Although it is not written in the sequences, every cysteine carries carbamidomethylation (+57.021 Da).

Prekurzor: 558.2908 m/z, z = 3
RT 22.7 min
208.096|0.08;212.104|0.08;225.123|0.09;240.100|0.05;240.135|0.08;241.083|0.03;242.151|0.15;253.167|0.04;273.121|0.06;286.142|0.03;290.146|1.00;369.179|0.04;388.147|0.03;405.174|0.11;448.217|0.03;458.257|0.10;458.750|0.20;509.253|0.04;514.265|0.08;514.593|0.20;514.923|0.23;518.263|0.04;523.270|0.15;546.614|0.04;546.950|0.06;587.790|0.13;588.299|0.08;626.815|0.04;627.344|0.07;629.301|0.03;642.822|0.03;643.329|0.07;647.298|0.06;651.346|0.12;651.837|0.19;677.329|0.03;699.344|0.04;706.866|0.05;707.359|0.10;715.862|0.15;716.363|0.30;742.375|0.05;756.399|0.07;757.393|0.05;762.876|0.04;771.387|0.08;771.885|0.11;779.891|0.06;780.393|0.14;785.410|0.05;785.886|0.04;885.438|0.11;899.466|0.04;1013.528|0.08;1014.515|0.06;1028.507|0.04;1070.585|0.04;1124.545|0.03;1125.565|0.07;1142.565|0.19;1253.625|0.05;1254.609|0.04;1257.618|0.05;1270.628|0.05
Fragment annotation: y_2 = 290.146 | y_3 = 405.174 | y_4 = 518.263 | y_5 = 647.298 | y_7^2+ = 458.750 | y_8^2+ = 523.270 | y_9^2+ = 587.790 | y_10^2+ = 651.837 | y_11^2+ = 716.363 | y_12^2+ = 780.393 | b_2 = 242.151 | y_2-NH3 = 273.121 | y_3-NH3 = 388.147 | y_5-H2O = 629.301 | y_7-NH3 = 899.466 | y_8-NH3 = 1028.507 | y_8-H2O^2+ = 514.265 | y_10-H2O^2+ = 642.822 | y_10-NH3^2+ = 643.329 | y_11-H2O^2+ = 707.359 | y_12-H2O^2+ = 771.387 | y_12-NH3^2+ = 771.885 | b_2-NH3 = 225.123
Candidate: LQEKEELRELN[Deamidated]DR (near certain, 99%)
Share of listed intensity explained: 53% | Bonds covered: 10 of 12 | Measured neutral mass: 1671.851 Da

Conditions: Protease for the digest: trypsin. Spectra were recorded on Q Exactive using HCD fragmentation.